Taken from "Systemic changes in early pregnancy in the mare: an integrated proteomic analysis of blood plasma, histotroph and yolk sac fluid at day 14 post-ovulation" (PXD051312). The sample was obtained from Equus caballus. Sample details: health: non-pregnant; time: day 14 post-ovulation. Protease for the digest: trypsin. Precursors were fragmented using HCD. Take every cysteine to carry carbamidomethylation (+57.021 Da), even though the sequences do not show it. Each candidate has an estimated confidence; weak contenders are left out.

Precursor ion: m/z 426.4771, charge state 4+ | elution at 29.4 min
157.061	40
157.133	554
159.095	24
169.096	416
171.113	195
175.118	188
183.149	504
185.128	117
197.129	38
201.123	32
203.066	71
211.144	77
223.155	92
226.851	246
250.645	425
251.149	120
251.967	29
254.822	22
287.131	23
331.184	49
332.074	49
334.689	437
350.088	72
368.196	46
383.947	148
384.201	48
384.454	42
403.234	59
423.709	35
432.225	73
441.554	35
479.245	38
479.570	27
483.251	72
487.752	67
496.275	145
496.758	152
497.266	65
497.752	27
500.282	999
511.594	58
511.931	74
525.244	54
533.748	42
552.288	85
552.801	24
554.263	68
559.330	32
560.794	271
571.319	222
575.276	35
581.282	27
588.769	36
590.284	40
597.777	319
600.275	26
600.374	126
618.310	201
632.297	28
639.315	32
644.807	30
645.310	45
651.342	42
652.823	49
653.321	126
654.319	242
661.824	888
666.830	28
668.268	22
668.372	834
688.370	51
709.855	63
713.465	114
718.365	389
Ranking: {"VAPLSDEFREGARQK": "firm"}
Formula: C73H119N23O24
Explained intensity: 29%
Protein match: Apolipoprotein A-I (APOA1, A0A3Q2KK07)
Residues: 120-134
Taxon: Equus caballus
Precursor neutral mass: 1701.879 Da
Order taken from the database: V1-A2, F8-R9, G11-K15
Assigned peaks: b2 = 171.113; y8+++ = 331.184; y13++++ = 383.947; y13++++ M+1 = 384.201; y13++++ M+2 = 384.454; y11+++ = 441.554; y12+++ = 479.245; y8-NH3++ = 487.752; y8++ = 496.275; y13+++ = 511.594; y13+++ M+1 = 511.931; y9-NH3++ = 552.288; y5 = 559.330; y9++ = 560.794; y10++ = 618.310; y11-H2O++ = 652.823; y11-NH3++ = 653.321; y11++ = 661.824; y6 = 688.370; y12-NH3++ = 709.855; y12++ = 718.365